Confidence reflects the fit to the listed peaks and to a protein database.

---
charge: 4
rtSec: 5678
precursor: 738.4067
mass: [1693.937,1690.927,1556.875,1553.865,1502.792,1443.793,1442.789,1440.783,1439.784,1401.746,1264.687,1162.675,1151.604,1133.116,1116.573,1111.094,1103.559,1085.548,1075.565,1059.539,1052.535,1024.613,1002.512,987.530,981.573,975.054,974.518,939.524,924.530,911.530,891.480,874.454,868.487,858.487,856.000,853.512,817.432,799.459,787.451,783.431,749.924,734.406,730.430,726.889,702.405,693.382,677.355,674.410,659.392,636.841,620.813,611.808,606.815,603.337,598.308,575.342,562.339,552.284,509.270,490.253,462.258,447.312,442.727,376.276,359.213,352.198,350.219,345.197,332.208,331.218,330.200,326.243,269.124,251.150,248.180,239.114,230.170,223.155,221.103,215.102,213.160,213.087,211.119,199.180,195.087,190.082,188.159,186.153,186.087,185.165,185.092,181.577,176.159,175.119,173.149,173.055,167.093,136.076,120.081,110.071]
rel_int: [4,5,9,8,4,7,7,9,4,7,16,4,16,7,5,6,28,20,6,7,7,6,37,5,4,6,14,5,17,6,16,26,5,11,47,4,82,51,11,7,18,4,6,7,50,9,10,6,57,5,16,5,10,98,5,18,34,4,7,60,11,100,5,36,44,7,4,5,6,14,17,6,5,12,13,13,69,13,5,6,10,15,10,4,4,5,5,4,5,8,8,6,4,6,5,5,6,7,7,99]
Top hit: (+229.16)-EMLVDGQTHLVLIREEAGAPDAK(+229.16), 99%
Modifications: a TMT 6/10/11-plex tag on the N-terminus and a TMT 6/10/11-plex tag on K23
Theoretical neutral mass: 2949.5999 Da
Cleavages seen: 22 of 22
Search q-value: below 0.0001
Source protein: Arf-GAP with GTPase, ANK repeat and PH domain-containing protein 2 (Agap2, Q3UHD9)
Protein positions: 439-461
Species: Mus musculus
Measured neutral mass: 2949.598 Da
Labelled peaks: 447.312 [y2], 110.071 [immonium H], 603.337 [b3], 817.432 [b5], 230.170 [intact tag], 490.253 [b2], 659.392 [y4], 799.459 [y13(2+)], 702.405 [b4], 856.000 [y14(2+)], 359.213 [b1], 1002.512 [b7], 376.276 [y1], 562.339 [y3], 1103.559 [b8], 874.454 [b6], 1085.548 [b8-18], 749.924 [y12(2+)], 575.342 [a3], 330.200 [y4(2+)], 924.530 [y15(2+)], 620.813 [b9(2+)], 213.087 [int(PD)], 331.218 [a1], 974.518 [a7], 223.155 [int(HL-28)], 239.114 [int(TH)], 251.150 [int(HL)], 462.258 [a2], 858.487 [y7], 787.451 [y6], 213.160 [int(LV)], 211.119 [int(TH-28)], 677.355 [b10(2+)], 693.382 [y11(2+)], 185.092 [int(PD-28)], 185.165 [int(LV-28)], 726.889 [b11(2+)], 352.198 [int(THL)], 783.431 [b12(2+)], 215.102 [int(VD)], 674.410 [a4], 326.243 [int(LVL)], 1111.094 [b18(2+)], 1075.565 [a8], 975.054 [y16(2+)], 730.430 [y5], 1116.573 [y9], 611.808 [b9-18(2+)], 173.055 [int(DG)], 186.087 [int(GQ)], 221.103 [int(TH-18)], 636.841 [y10(2+)], 987.530 [y8], 350.219 [int(HLV)]

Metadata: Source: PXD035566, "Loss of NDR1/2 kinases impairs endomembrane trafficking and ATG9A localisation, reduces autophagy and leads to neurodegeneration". The sample analysed here came from Mus musculus. Experimental condition: strain: C57BL/6J background; material: hippocampus; time: postnatal day 20; extract: total proteome (phospho-enrichment flow-through), high-pH reversed-phase fraction; tmt mix: 5 control and 5 Ndr1/2 double knockout hippocampi; fraction: high-pH fraction 4. The digest was prepared with trypsin. The instrument was Orbitrap Eclipse, and the fragmentation method was HCD.